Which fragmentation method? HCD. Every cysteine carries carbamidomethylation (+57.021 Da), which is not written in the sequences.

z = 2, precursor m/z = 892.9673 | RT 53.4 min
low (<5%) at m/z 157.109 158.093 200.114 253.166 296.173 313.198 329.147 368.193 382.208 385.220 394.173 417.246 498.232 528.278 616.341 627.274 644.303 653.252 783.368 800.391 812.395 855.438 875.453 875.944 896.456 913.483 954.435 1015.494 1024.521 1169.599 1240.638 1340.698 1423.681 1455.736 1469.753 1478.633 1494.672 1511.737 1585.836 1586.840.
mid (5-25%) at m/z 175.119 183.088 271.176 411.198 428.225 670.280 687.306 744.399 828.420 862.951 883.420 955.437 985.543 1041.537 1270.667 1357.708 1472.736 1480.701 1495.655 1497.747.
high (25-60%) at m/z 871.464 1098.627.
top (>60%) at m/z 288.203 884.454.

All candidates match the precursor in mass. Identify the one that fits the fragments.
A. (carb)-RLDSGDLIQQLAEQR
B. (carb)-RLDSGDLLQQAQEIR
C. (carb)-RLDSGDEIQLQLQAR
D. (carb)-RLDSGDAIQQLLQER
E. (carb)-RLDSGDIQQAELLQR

(carb)-RLDSGDLLQQAQEIR, labeled B.

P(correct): 0.99
Interpreted peaks:
y1-H2O	157.109
y1-NH3	158.093
y1	175.119
b1	200.114
y2-NH3	271.176
y2	288.203
b2-NH3	296.173
b2	313.198
internal AQE	329.147
b3-NH3	411.198
y3	417.246
b3	428.225
b4-NH3	498.232
y4-NH3	528.278
y5	616.341
b6-NH3	670.280
b6	687.306
y6	744.399
b7-NH3	783.368
b7	800.391
y7-NH3	855.438
parent-NH3²⁺	884.454
b8-NH3	896.456
b8	913.483
y8	985.543
b9	1041.537
y9	1098.627
b10	1169.599
b11	1240.638
y11	1270.667
y12	1357.708
y13	1472.736
b13-NH3	1480.701